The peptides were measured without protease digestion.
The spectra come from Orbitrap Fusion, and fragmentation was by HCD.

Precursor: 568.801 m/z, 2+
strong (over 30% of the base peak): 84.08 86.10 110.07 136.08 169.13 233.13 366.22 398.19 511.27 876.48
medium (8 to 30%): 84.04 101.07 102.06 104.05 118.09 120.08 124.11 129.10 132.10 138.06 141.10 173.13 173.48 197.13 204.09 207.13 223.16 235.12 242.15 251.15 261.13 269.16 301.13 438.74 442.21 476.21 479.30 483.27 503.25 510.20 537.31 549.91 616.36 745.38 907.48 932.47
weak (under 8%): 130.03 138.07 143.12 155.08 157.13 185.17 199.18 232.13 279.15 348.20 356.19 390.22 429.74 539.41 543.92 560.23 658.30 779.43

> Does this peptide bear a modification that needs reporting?
Yes, the peptide is modified: oxidation on M1.

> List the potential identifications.
M[Oxidation]LPYHIPHL, confident, 99%

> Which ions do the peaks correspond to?
132.10: y1
269.16: y2
366.22: y3
479.30: y4
616.36: y5
779.43: y6
390.22: y6++
876.48: y7
438.74: y7++
261.13: b2
658.30: b5
503.25: b8++
251.15: y2-H2O
348.20: y3-H2O
197.13: b2-CH4SO
233.13: a2
207.13: internal-PH-CO
235.12: internal-PH
301.13: internal-YH
398.19: internal-PYH
511.27: internal-LPYH
745.38: internal-PYHIPH
86.10: immonium L/I
104.05: immonium M
110.07: immonium H
136.08: immonium Y

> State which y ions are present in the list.
y1, y2, y3, y4, y5, y6 and y7.

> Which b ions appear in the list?
b2, b5 and b8.